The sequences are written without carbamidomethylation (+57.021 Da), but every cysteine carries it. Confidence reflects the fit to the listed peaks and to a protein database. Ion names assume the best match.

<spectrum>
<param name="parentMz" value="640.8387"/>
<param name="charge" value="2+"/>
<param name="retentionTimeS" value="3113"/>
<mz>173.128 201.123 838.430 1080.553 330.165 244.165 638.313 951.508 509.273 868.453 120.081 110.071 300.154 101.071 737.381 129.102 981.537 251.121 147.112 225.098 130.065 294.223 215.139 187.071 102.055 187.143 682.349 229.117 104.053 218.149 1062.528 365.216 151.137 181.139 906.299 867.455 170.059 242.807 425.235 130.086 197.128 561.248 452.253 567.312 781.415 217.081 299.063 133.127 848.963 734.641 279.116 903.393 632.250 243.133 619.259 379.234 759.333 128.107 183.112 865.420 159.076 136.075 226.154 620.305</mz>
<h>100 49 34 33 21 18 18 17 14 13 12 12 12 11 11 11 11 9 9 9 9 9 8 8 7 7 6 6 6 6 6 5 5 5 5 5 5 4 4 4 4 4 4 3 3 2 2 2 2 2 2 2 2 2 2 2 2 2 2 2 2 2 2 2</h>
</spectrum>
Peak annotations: Imm-E = 102.055, Imm-F = 120.081, y1-H2O = 129.102, y1-NH3 = 130.086, y1 = 147.112, int(EG-CO) = 159.076, a2 = 173.128, b2-H2O = 183.112, int(EG) = 187.071, int(LT-CO) = 187.143, int(LT-H2O) = 197.128, b2 = 201.123, int(LT) = 215.139, y2 = 218.149, int(VE) = 229.117, int(EL) = 243.133, b3 = 330.165, y3 = 365.216, b4-H2O = 425.235, y4 = 452.253, y5 = 509.273, y6-H2O = 620.305, y6 = 638.313, y7 = 737.381, y8 = 838.430, y9 = 951.508, y10 = 1080.553
Call: TVELTVEGSFAK (0.99)
Mods: none | Elemental formula: C57H93N13O20 | Theoretical neutral mass: 1279.6660 Da | Mass error: -2.4 ppm | Bond coverage: 10 of 11 | From protein: Myosin light chain kinase, smooth muscle (MYLK, Q15746) | Position in protein: 118-129 | Species: Homo sapiens | Measured neutral mass: 1279.663 Da

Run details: Sample species: Homo sapiens. Dynamic SILAC proteomics measured protein degradation rates in quiescent human primary fibroblasts that were wild type, ATG5 knockout or ATG7 knockout. Cells were labeled with heavy arginine and lysine for 0 to 6 days to compare basal autophagic flux between genotypes. MS/MS fragmentation: HCD.